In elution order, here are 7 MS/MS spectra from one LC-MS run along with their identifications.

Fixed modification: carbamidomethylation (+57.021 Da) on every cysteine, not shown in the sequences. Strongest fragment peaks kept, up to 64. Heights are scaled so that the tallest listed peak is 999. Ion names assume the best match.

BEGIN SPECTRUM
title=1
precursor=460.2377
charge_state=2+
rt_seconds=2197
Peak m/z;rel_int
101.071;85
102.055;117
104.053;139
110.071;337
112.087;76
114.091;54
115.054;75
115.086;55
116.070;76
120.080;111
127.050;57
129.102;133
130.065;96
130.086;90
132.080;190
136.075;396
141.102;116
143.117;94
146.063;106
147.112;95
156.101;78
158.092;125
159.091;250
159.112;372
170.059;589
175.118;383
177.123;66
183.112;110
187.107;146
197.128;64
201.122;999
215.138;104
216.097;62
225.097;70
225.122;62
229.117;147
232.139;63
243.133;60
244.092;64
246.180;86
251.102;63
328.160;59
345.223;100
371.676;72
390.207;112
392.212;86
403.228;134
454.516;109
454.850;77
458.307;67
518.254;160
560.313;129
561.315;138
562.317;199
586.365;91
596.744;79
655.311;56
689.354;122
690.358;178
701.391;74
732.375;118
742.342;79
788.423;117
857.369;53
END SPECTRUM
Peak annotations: 175.118 is y(1), 232.139 is y(2), 345.223 is y(3), 458.307 is y(4), 586.365 is y(5), 701.391 is y(6), 788.423 is y(7), 158.092 is y(1)-NH3, 101.071 is imm(Q), 104.053 is imm(M), 112.087 is imm(R-NH3)
Candidate: MSDQIIGR
Assignment confidence: 90%

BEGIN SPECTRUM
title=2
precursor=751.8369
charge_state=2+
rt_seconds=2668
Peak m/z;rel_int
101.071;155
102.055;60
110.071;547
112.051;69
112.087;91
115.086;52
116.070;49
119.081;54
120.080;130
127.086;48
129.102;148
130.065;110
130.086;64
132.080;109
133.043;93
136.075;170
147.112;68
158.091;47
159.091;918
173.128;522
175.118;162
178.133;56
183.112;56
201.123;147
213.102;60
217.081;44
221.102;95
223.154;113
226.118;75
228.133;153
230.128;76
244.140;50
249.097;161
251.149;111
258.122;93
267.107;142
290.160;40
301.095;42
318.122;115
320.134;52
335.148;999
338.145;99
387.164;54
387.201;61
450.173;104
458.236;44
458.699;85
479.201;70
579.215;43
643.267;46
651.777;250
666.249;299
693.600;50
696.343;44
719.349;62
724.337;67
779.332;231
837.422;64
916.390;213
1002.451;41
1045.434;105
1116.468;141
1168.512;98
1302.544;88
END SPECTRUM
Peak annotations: 175.118 is y(1), 335.148 is y(2), 450.173 is y(3), 579.215 is y(4), 666.249 is y(5), 779.332 is y(6), 916.390 is y(7), 458.699 is y(7)++, 1045.434 is y(8), 1116.468 is y(9), 1302.544 is y(10), 651.777 is y(10)++, 201.123 is b(2), 387.201 is b(3), 458.236 is b(4), 724.337 is b(6), 837.422 is b(7), 1168.512 is b(10), 158.091 is y(1)-NH3, 318.122 is y(2)-NH3, 643.267 is y(10)-NH3++, 183.112 is b(2)-H2O, 173.128 is a(2), 696.343 is a(6), 217.081 is internal SE, 223.154 is internal HL-CO, 230.128 is internal WA-CO, 249.097 is internal EH-H2O, 251.149 is internal HL, 258.122 is internal WA, 267.107 is internal EH, 320.134 is internal AEH-H2O, 338.145 is internal AEH, 387.164 is internal WAE, 102.055 is imm(E), 110.071 is imm(H), 112.087 is imm(R-NH3), 133.043 is imm(C(cam)), 159.091 is imm(W)
Candidate: TVWAEHLSEDCR
Assignment confidence: 99%

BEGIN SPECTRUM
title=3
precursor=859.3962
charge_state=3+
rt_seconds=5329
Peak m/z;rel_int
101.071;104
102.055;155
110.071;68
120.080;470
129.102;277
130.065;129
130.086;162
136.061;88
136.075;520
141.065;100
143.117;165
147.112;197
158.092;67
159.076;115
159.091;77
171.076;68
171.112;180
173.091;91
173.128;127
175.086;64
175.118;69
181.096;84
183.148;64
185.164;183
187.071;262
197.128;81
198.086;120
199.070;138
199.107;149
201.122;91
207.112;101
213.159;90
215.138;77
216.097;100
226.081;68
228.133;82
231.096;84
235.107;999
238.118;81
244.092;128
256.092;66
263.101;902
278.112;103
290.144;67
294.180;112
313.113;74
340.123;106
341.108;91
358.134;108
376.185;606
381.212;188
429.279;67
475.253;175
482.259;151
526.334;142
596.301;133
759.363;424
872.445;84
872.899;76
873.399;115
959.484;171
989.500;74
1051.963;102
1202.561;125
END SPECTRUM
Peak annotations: 147.112 is y(1), 294.180 is y(2), 381.212 is y(3), 482.259 is y(4), 596.301 is y(5), 759.363 is y(6), 872.445 is y(7), 959.484 is y(8), 1202.561 is y(11), 872.899 is y(17)++, 263.101 is b(2), 376.185 is b(3), 475.253 is b(4), 129.102 is y(1)-H2O, 130.086 is y(1)-NH3, 290.144 is y(5)-NH3++, 235.107 is a(2), 141.065 is internal TG-H2O, 159.076 is internal TG, 171.112 is internal PT-CO, 173.128 is internal SI-CO, 181.096 is internal PT-H2O, 185.164 is internal IV-CO, 187.071 is internal GE, 198.086 is internal NT-H2O, 199.107 is internal PT, 201.122 is internal SI, 213.159 is internal IV, 216.097 is internal NT, 226.081 is internal GEG-H2O, 228.133 is internal VQ, 244.092 is internal GEG, 278.112 is internal YN, 358.134 is internal QGGD, 101.071 is imm(Q), 102.055 is imm(E), 120.080 is imm(F), 136.075 is imm(Y), 873.399 is y(17)++ M+1
Candidate: DFIVQGGDPTGTGEGGESIYNTSFK
Assignment confidence: 99%

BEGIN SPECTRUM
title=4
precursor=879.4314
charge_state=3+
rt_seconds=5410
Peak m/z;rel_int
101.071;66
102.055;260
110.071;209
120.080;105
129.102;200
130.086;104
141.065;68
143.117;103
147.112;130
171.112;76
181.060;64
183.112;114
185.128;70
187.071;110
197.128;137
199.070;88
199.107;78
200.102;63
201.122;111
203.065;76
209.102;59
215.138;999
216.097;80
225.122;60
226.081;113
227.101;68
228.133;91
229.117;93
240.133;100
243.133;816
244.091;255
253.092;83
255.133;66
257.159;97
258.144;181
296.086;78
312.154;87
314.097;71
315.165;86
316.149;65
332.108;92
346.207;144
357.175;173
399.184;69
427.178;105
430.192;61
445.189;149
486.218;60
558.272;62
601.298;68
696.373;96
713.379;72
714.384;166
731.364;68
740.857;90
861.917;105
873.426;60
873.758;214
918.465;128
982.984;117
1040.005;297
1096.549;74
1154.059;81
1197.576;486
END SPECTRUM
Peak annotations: 147.112 is y(1), 346.207 is y(3), 731.364 is y(7), 740.857 is y(14)++, 861.917 is y(16)++, 918.465 is y(17)++, 982.984 is y(18)++, 1040.005 is y(19)++, 1096.549 is y(20)++, 1154.059 is y(21)++, 1197.576 is y(22)++, 243.133 is b(2), 445.189 is b(4), 558.272 is b(5), 129.102 is y(1)-H2O, 130.086 is y(1)-NH3, 257.159 is y(2)-H2O, 258.144 is y(2)-NH3, 225.122 is b(2)-H2O, 312.154 is b(3)-H2O, 427.178 is b(4)-H2O, 215.138 is a(2), 873.426 is parent-H2O+++, 873.758 is parent-NH3+++, 185.128 is internal IA, 200.102 is internal QA, 201.122 is internal DI-CO, 203.065 is internal SD, 209.102 is internal HA, 216.097 is internal NE-CO, 226.081 is internal NE-H2O, 228.133 is internal IN, 229.117 is internal DI, 244.091 is internal NE, 253.092 is internal DH, 314.097 is internal ESD-H2O, 316.149 is internal SDI, 332.108 is internal ESD, 357.175 is internal INE, 430.192 is internal SDIN, 486.218 is internal NELE, 101.071 is imm(Q), 102.055 is imm(E), 110.071 is imm(H)
Candidate: LESDINELEIALDHANQANAEAQK
Assignment confidence: 90%

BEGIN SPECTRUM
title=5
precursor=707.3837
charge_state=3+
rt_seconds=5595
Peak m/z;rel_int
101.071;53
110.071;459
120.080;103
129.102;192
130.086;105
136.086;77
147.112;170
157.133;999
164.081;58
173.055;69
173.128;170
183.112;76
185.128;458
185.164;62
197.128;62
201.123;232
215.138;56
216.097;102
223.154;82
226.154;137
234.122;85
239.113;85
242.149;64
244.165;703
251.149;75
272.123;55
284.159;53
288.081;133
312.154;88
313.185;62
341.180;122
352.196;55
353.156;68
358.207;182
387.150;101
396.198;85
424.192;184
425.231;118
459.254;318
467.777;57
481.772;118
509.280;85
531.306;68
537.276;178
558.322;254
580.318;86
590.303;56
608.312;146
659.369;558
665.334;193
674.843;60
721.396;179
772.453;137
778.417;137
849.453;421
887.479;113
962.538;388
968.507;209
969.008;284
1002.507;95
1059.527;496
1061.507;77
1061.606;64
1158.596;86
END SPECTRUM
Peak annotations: 147.112 is y(1), 244.165 is y(2), 358.207 is y(3), 459.254 is y(4), 558.322 is y(5), 659.369 is y(6), 772.453 is y(7), 887.479 is y(8), 1002.507 is y(9), 1059.527 is y(10), 1158.596 is y(11), 968.507 is y(18)++, 185.128 is b(2), 608.312 is b(6), 721.396 is b(7), 849.453 is b(8), 425.231 is b(8)++, 962.538 is b(9), 481.772 is b(9)++, 1061.606 is b(10), 531.306 is b(10)++, 674.843 is b(13)++, 129.102 is y(1)-H2O, 130.086 is y(1)-NH3, 226.154 is y(2)-H2O, 341.180 is y(3)-NH3, 352.196 is b(4)-H2O, 590.303 is b(6)-H2O, 157.133 is a(2), 580.318 is a(6), 173.055 is internal GD, 173.128 is internal TV-CO, 183.112 is internal TV-H2O, 197.128 is internal LT-H2O, 201.123 is internal TV, 215.138 is internal LT, 216.097 is internal NT, 223.154 is internal HI-CO, 239.113 is internal TH, 242.149 is internal IQ, 251.149 is internal HI, 272.123 is internal VGD, 288.081 is internal GDD, 353.156 is internal NTH, 387.150 is internal VGDD, 424.192 is internal ANTH, 101.071 is imm(Q), 110.071 is imm(H), 969.008 is y(18)++ M+1
Candidate: ALANTHIQIVGDDLTVTNPK
Assignment confidence: 99%

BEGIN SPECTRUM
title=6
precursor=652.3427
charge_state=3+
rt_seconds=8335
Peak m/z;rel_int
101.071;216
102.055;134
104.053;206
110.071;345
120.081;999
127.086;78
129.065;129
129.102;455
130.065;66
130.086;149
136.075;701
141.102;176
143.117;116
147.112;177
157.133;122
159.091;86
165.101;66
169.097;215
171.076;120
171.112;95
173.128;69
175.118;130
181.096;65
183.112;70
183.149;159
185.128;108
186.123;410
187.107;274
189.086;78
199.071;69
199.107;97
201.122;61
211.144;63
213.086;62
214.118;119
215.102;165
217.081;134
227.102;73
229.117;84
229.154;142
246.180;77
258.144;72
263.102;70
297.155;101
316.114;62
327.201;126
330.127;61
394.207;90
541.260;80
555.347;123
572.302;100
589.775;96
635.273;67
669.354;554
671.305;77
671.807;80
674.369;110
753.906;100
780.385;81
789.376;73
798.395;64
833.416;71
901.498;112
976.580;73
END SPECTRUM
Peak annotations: 147.112 is y(1), 572.302 is y(5), 669.354 is y(6), 798.395 is y(7), 214.118 is b(2), 789.376 is b(7), 129.102 is y(1)-H2O, 130.086 is y(1)-NH3, 258.144 is y(2)-H2O, 780.385 is y(7)-H2O, 186.123 is a(2), 297.155 is internal PAQ, 316.114 is internal DEA, 394.207 is internal PPAQ, 101.071 is imm(Q), 102.055 is imm(E), 120.081 is imm(F)
Candidate: NVFDEAILAALEPPAQEK
Assignment confidence: 90%

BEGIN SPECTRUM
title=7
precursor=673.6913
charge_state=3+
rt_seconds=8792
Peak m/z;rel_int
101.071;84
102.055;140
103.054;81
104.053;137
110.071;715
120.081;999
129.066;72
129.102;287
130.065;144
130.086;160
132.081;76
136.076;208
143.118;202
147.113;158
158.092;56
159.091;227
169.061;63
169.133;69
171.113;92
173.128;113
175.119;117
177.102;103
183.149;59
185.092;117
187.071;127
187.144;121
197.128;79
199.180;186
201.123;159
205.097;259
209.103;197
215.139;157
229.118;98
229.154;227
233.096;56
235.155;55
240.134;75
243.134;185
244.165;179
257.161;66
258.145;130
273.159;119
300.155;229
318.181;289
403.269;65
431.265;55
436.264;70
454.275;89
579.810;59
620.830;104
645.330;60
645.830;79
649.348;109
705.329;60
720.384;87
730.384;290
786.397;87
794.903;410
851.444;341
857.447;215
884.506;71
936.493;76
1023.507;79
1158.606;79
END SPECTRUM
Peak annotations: 147.113 is y(1), 649.348 is y(6), 720.384 is y(7), 857.447 is y(8), 1158.606 is y(11), 579.810 is y(11)++, 645.330 is y(12)++, 730.384 is y(14)++, 794.903 is y(15)++, 851.444 is y(16)++, 936.493 is y(18)++, 205.097 is b(2), 318.181 is b(3), 431.265 is b(4), 129.102 is y(1)-H2O, 130.086 is y(1)-NH3, 257.161 is y(2)-H2O, 258.145 is y(2)-NH3, 786.397 is y(15)-NH3++, 177.102 is a(2), 403.269 is a(4), 143.118 is internal GI-CO, 169.061 is internal EG-H2O, 171.113 is internal GI, 173.128 is internal TV-CO, 187.071 is internal EG, 201.123 is internal TV, 209.103 is internal HA, 215.139 is internal IE-CO, 233.096 is internal MT, 243.134 is internal IE, 300.155 is internal IEG, 101.071 is imm(Q), 102.055 is imm(E), 104.053 is imm(M), 110.071 is imm(H), 120.081 is imm(F), 645.830 is y(12)++ M+1
Candidate: FGIIEGLMTTVHATTATQK
Assignment confidence: 99%

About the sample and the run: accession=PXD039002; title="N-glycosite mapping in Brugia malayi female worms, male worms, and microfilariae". The sample analysed here came from Brugia malayi. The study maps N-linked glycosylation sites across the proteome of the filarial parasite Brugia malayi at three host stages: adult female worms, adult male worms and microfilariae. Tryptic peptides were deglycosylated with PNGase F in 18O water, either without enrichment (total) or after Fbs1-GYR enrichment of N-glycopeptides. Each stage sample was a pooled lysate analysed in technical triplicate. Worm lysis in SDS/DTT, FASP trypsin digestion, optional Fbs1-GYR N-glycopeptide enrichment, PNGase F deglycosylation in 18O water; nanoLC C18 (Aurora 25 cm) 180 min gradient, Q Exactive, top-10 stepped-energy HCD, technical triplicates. Conditions of this sample: material: microfilariae; time: microfilariae; treatment: PNGase F deglycosylation in 18O water; extract: total tryptic peptides (no enrichment). Proteins were cut into peptides with trypsin. Tandem mass spectra were obtained on Q Exactive by means of HCD fragmentation.